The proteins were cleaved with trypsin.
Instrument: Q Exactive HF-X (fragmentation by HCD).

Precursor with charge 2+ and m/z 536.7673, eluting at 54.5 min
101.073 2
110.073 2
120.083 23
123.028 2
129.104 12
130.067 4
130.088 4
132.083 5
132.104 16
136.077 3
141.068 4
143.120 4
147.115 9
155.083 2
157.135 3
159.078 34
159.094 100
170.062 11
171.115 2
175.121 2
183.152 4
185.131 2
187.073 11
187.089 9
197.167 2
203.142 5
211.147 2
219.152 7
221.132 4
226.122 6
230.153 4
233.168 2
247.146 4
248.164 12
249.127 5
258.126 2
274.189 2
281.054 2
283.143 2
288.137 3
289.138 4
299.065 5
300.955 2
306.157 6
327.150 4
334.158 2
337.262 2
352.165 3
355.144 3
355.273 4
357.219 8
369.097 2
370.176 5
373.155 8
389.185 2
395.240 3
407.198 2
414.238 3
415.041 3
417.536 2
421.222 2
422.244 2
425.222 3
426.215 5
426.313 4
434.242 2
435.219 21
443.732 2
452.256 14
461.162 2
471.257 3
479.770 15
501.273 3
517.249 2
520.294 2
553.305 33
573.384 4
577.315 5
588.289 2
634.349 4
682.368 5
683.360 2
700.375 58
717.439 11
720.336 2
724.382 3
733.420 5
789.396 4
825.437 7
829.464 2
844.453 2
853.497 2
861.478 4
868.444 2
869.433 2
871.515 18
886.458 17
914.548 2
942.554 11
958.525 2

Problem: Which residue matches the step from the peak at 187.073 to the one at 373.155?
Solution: Gap of 186.082 observed, consistent with residue mass 186.079 for tryptophan (W).

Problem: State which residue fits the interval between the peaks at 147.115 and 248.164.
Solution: A difference of 101.049 is observed; it matches threonine (T), residue mass 101.048.

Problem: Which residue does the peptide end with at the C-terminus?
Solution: K, that is, lysine.

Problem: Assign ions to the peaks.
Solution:
* 147.115 = y1
* 248.164 = y2
* 452.256 = y4
* 553.305 = y5
* 700.375 = y6
* 886.458 = y7
* 443.732 = y7^2
* 187.073 = b2
* 373.155 = b3
* 129.104 = y1-H2O
* 130.088 = y1-NH3
* 230.153 = y2-H2O
* 434.242 = y4-H2O
* 682.368 = y6-H2O
* 868.444 = y7-H2O
* 869.433 = y7-NH3
* 435.219 = y7-NH3^2
* 355.144 = b3-H2O
* 159.078 = a2
* 221.132 = int FT-CO
* 249.127 = int FT
* 258.126 = int AW
* 334.158 = int WF
* 407.198 = int TGFT
* 120.083 = imm. F
* 159.094 = imm. W

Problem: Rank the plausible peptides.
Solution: DAWFTGFTK (confidence 0.99)